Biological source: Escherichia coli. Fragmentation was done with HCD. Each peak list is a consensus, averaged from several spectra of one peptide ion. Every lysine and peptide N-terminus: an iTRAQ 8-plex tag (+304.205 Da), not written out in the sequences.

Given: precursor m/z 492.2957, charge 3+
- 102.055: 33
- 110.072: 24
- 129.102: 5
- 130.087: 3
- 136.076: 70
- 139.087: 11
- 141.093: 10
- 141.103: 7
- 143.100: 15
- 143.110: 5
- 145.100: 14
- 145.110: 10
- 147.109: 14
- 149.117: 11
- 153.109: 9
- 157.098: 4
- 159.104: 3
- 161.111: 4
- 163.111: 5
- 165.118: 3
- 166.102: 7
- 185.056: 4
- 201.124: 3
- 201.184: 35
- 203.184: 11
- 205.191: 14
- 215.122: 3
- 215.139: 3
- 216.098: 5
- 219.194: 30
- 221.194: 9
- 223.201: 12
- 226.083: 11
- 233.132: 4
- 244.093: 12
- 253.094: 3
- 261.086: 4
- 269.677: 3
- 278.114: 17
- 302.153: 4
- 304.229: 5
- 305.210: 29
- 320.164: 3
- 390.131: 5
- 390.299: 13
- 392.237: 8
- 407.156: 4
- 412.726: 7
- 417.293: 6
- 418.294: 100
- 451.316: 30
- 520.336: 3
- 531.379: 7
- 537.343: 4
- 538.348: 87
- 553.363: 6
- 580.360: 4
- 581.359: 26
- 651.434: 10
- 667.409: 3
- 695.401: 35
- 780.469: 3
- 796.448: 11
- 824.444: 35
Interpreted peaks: 102.055 -> imm(E) | 136.076 -> imm(Y) | 201.124 -> int. IS | 216.098 -> int. NE-CO | 226.083 -> int. NE-H2O | 244.093 -> int. NE | 269.677 -> y2 2+ | 278.114 -> int. YN | 305.210 -> tag ion | 390.299 -> a1 | 407.156 -> int. YNE | 418.294 -> b1 | 451.316 -> y1 | 520.336 -> y2-H2O | 538.348 -> y2 | 553.363 -> a2 | 581.359 -> b2 | 651.434 -> y3 | 667.409 -> a3 | 695.401 -> b3 | 780.469 -> y4 | 796.448 -> a4 | 824.444 -> b4
Putative peptide: IYNEISK [0.99]
PTMs: only the fixed ones
Molecular formula: C53[13C]14H111N15[15N]2O19
Calculated monoisotopic mass: 1473.8653 Da
Share of listed intensity explained: 61%
Bond coverage: 6 of 6
Protein: Probable Fe(2+)-trafficking protein (yggX, P0A8P3)
Protein positions: 30-36